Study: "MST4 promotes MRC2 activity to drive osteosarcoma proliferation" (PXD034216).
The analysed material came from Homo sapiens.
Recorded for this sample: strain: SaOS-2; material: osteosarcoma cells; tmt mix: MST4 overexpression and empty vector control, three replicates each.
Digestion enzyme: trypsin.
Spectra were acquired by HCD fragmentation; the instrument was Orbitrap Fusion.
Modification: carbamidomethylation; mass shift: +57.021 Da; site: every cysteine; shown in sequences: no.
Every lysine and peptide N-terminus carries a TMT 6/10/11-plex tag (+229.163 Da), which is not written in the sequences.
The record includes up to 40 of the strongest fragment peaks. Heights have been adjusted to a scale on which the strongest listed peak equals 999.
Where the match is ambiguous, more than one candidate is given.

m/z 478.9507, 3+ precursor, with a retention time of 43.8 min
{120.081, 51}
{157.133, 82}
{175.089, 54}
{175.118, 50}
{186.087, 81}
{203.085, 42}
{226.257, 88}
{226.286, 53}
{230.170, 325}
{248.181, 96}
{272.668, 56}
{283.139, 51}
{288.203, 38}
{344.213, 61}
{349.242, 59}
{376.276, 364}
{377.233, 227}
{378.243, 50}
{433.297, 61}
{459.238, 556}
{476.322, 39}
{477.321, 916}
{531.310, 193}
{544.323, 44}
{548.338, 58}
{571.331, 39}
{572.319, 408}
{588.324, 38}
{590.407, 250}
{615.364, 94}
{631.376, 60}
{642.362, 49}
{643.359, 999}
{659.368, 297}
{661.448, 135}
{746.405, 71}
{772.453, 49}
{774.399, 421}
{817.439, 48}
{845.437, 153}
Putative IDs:
  NDIAMAITK	high
Formula: C57[13C]8H113N13[15N]2O18S
Mass error: -1.1 ppm
Matched intensity: 73%
Backbone bonds with an ion: 8 of 8
Annotation:
{120.081, 51} = unassigned
{157.133, 82} = unassigned
{175.089, 54} = int. AM-28
{175.118, 50} = unassigned
{186.087, 81} = unassigned
{203.085, 42} = int. AM
{226.257, 88} = unassigned
{226.286, 53} = unassigned
{230.170, 325} = tag ion
{248.181, 96} = unassigned
{272.668, 56} = unassigned
{283.139, 51} = unassigned
{288.203, 38} = unassigned
{344.213, 61} = b1
{349.242, 59} = unassigned
{376.276, 364} = y1
{377.233, 227} = unassigned
{378.243, 50} = unassigned
{433.297, 61} = unassigned
{459.238, 556} = b2
{476.322, 39} = unassigned
{477.321, 916} = y2
{531.310, 193} = unassigned
{544.323, 44} = a3
{548.338, 58} = unassigned
{571.331, 39} = unassigned
{572.319, 408} = b3
{588.324, 38} = unassigned
{590.407, 250} = y3
{615.364, 94} = a4
{631.376, 60} = unassigned
{642.362, 49} = unassigned
{643.359, 999} = b4
{659.368, 297} = unassigned
{661.448, 135} = y4
{746.405, 71} = a5
{772.453, 49} = unassigned
{774.399, 421} = b5
{817.439, 48} = a6
{845.437, 153} = b6